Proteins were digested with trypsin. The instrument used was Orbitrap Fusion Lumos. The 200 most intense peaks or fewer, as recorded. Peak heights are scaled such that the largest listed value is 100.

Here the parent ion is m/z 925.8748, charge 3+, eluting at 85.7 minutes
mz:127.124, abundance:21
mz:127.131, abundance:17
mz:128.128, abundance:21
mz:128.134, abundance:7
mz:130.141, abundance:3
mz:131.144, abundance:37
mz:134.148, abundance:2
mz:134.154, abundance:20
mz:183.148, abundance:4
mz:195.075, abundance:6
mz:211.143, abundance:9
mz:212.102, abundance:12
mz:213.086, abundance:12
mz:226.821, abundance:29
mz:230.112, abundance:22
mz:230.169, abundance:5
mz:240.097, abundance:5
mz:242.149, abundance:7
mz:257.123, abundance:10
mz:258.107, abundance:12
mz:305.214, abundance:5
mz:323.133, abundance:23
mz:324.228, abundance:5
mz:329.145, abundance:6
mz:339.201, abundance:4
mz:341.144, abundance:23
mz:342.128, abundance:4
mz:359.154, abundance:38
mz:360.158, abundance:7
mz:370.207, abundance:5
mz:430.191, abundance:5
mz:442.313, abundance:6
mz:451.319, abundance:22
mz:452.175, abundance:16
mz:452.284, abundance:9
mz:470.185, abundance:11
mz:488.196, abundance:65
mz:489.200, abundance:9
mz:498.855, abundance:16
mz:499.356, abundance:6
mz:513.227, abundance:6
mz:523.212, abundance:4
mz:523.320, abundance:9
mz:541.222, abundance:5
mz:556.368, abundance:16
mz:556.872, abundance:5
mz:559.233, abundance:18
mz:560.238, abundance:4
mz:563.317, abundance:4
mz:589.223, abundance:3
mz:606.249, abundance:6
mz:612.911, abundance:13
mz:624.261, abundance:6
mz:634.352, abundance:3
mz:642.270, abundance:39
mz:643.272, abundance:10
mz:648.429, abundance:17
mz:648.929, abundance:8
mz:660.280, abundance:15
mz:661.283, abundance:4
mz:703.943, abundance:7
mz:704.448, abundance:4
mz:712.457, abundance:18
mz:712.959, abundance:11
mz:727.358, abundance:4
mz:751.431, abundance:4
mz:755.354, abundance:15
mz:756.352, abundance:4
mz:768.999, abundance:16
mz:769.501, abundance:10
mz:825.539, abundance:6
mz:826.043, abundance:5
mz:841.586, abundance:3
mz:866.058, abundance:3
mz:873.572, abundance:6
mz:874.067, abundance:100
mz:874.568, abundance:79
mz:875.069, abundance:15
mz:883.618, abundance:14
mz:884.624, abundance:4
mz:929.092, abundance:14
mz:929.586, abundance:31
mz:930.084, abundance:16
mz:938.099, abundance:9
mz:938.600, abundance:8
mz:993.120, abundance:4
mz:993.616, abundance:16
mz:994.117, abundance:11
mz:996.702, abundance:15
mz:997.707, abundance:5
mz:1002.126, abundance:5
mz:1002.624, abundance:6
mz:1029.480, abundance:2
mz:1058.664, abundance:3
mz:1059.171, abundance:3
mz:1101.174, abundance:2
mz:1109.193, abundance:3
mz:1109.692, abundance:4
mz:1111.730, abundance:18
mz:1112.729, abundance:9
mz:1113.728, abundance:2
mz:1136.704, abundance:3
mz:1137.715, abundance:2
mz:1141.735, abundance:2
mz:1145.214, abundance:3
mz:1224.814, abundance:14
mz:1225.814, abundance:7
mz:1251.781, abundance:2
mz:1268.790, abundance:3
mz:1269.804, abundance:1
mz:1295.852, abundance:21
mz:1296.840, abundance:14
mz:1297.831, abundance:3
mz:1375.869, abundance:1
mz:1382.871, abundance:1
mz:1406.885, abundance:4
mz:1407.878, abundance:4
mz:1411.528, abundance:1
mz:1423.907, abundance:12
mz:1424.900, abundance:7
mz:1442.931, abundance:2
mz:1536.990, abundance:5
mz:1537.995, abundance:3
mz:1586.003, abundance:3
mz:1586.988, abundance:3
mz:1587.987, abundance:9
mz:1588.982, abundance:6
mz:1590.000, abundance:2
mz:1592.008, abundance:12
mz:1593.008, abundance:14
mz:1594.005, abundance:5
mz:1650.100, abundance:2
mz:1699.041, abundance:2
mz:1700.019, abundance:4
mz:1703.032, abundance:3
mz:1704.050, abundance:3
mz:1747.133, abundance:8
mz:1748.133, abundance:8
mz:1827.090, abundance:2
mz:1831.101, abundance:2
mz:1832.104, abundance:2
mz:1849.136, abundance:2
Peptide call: [Acetyl]-STQEATLQQPLLQAIDLK[TMTpro]K[TMTpro], probability 0.99
Share of listed intensity explained: 83%
Explained peaks: tag reporter (127.124), tag reporter (127.131), tag reporter (128.128), tag reporter (128.134), tag reporter (130.141), tag reporter (131.144), tag reporter (134.148), tag reporter (134.154), int PL-CO (183.148), int PL (211.143), int TQ-H2O (212.102), b2-H2O (213.086), int TQ (230.112), int QE-H2O (240.097), int LQ (242.149), int QQ (257.123), int QE (258.107), tag ion (305.214), int PLL (324.228), int QEA (329.145), int QPL (339.201), b3-H2O (341.144), b3-NH3 (342.128), b3 (359.154), b3 iso1 (360.158), int LQQ (370.207), int TQEA (430.191), y2^2 (442.313), y1 (451.319), int QPLL (452.284), b4-H2O (470.185), b4 (488.196), b4 iso1 (489.200), y3^2 (498.855), y3^2 iso1 (499.356), int PLLQA (523.320), b5-H2O (541.222), y4^2 (556.368), y4^2 iso1 (556.872), b5 (559.233), b5 iso1 (560.238), y5^2 (612.911), b6-H2O (642.270), b6-H2O iso1 (643.272), y6^2 (648.429), y6^2 iso1 (648.929), b6 (660.280), b6 iso1 (661.283), y7-NH3^2 (703.943), y7-NH3^2 iso1 (704.448), y7^2 (712.457), y7^2 iso1 (712.959), b7-H2O (755.354), b7-H2O iso1 (756.352), y8^2 (768.999), y8^2 iso1 (769.501), y9^2 (825.539), y9^2 iso1 (826.043), y10^2 (874.067), y10^2 iso1 (874.568), y10^2 iso2 (875.069), y2 (883.618), y2 iso1 (884.624), y11-H2O^2 (929.092), y11-NH3^2 (929.586), y11-NH3^2 iso1 (930.084), y11^2 (938.099), y11^2 iso1 (938.600), y12-H2O^2 (993.120), y12-NH3^2 (993.616), y12-NH3^2 iso1 (994.117), y3 (996.702), y3 iso1 (997.707), y12^2 (1002.126), y12^2 iso1 (1002.624), b9 (1029.480), y13^2 (1058.664), y13^2 iso1 (1059.171), y14^2 (1109.193), y14^2 iso1 (1109.692), y4 (1111.730), y4 iso1 (1112.729), y4 iso2 (1113.728), y5 (1224.814), y5 iso1 (1225.814), y6 (1295.852), y7-NH3 (1406.885), y7-NH3 iso1 (1407.878), y7 (1423.907), y7 iso1 (1424.900), y8 (1536.990), y8 iso1 (1537.995), y10 (1747.133), y10 iso1 (1748.133)